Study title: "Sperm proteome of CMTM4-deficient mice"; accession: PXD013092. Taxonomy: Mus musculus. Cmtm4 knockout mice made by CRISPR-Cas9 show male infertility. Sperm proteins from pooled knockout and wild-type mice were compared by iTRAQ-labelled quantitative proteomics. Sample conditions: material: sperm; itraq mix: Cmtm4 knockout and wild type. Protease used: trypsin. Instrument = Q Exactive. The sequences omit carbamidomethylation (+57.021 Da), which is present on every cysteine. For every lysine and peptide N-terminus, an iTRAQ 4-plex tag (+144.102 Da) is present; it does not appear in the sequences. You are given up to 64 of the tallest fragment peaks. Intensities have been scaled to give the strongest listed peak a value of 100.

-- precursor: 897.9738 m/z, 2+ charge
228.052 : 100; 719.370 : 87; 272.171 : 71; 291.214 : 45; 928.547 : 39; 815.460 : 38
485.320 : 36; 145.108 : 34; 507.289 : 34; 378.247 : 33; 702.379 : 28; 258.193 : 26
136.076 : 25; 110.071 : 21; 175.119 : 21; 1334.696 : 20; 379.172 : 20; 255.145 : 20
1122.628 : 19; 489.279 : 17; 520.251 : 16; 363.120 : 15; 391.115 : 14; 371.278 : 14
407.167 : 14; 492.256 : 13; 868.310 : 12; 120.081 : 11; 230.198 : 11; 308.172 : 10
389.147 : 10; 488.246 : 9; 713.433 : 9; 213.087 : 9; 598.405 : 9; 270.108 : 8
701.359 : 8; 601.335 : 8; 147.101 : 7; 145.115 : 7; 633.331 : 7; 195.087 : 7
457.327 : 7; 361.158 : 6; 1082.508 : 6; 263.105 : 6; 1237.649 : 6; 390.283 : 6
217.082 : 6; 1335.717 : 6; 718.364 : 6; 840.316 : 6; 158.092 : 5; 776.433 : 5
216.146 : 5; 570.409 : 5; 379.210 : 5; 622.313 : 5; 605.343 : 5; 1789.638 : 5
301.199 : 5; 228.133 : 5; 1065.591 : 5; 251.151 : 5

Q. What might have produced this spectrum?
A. LINIDFTDPDESK (99%)

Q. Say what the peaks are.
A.
| m/z | ion |
|---|---|
| 291.214 | y1 |
| 378.247 | y2 |
| 507.289 | y3 |
| 622.313 | y4 |
| 719.370 | y5 |
| 1082.508 | y8 |
| 258.193 | b1 |
| 371.278 | b2 |
| 485.320 | b3 |
| 598.405 | b4 |
| 713.433 | b5 |
| 489.279 | y3-H2O |
| 701.359 | y5-H2O |
| 230.198 | a1 |
| 457.327 | a3 |
| 570.409 | a4 |
| 120.081 | F immonium |
| 145.108 | whole tag |

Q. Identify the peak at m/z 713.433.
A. Peak m/z 713.433 -> b5: the first 5 residues (LINID), charge 1+.